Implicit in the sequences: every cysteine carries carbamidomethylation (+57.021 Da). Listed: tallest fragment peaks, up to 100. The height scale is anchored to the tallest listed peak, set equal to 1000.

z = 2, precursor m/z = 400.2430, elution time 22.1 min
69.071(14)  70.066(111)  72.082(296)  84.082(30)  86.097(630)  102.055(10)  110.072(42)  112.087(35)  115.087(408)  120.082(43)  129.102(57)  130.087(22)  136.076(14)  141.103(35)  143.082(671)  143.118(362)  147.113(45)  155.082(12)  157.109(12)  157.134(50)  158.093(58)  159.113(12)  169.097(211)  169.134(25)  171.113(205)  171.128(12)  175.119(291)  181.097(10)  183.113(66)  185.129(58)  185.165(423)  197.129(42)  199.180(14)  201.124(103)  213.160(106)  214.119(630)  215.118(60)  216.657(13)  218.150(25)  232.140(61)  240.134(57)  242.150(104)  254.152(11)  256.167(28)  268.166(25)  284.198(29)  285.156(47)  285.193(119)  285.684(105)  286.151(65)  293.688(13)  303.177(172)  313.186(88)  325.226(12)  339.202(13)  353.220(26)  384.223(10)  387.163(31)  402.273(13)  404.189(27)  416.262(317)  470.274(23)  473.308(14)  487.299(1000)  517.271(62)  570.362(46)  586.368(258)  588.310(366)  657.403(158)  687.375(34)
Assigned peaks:
72.082 → imm. V
86.097 → imm. L/I
112.087 → imm. R-NH3
115.087 → a2+
143.082 → b2+
143.118 → int AV-CO
157.109 → y1-H2O+
157.134 → int AL-CO
158.093 → y1-NH3+
171.113 → int AV
175.119 → y1+
185.129 → int AL
214.119 → b3+
232.140 → y2+
242.150 → int AAV
256.167 → int ALA
284.198 → int VAL
285.193 → a4+
286.151 → y3-NH3+
293.688 → y6++
303.177 → y3+
313.186 → b4+
384.223 → b5+
416.262 → y4+
470.274 → y5-NH3+
487.299 → y5+
586.368 → y6+
657.403 → y7+
Interpretation: AAAVALAGR (prob. 99%)
Monoisotopic mass: 798.4712 Da; Error: +0.3 ppm; Backbone bonds with an ion: 7 of 8; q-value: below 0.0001; Species: Frankia alni; Observed mass: 798.471 Da; Order taken from the database: none

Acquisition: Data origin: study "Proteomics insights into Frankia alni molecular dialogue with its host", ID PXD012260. Species: Frankia alni ACN14a. The sample: strain: ACN14a. Digest: trypsin. The instrument was Q Exactive.